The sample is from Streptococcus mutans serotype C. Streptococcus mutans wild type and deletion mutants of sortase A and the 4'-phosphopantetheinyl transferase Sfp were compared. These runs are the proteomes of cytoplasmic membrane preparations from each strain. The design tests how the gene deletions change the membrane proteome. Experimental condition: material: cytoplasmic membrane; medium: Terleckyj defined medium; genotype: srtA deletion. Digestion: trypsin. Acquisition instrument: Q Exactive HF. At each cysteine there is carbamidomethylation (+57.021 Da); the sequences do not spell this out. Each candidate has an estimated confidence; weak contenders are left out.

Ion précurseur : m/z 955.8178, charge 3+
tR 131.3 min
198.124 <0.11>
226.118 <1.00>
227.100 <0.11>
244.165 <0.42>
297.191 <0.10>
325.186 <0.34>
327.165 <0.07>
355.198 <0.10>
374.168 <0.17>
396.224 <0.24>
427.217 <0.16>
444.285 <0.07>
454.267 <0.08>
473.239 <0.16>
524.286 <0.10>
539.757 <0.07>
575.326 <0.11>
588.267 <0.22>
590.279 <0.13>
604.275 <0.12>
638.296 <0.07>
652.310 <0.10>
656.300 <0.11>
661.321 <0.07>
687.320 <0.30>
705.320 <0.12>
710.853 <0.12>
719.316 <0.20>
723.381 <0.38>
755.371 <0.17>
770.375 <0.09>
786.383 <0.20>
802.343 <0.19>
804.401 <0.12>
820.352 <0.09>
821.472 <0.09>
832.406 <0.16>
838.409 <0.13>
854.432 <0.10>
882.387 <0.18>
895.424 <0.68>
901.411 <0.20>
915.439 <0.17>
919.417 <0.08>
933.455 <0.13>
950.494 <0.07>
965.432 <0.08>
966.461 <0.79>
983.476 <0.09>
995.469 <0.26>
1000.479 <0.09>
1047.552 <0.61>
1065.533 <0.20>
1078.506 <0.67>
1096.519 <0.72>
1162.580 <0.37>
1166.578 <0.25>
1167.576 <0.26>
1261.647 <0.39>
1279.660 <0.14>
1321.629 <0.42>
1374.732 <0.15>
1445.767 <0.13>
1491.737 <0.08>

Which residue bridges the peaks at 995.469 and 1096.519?
The distance between the peaks is 101.050, which fits the residue mass of threonine (T), 101.048.

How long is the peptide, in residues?
25 amino acid residues.

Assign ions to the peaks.
244.17 -> y2, 444.29 -> y4, 575.33 -> y5, 950.49 -> y8, 1047.55 -> y9, 1162.58 -> y10, 1261.65 -> y11, 1374.73 -> y12, 1445.77 -> y13, 723.38 -> y13++, 590.28 -> b5, 882.39 -> b7, 995.47 -> b8, 1096.52 -> b9, 1321.63 -> b11, 1491.74 -> b13, 1078.51 -> b9-H2O, 325.19 -> PQV internal, 327.17 -> TPQ internal, 374.17 -> PEF internal, 396.22 -> PQVA internal, 427.22 -> PLTD internal, 473.24 -> PEFV internal, 604.28 -> PEFVM internal

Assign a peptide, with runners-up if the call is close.
1. YPLTDYELTPQVAIVDPEFVMTVPK: fairly high, 90%

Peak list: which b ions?
b5, b7, b8, b9, b11 and b13.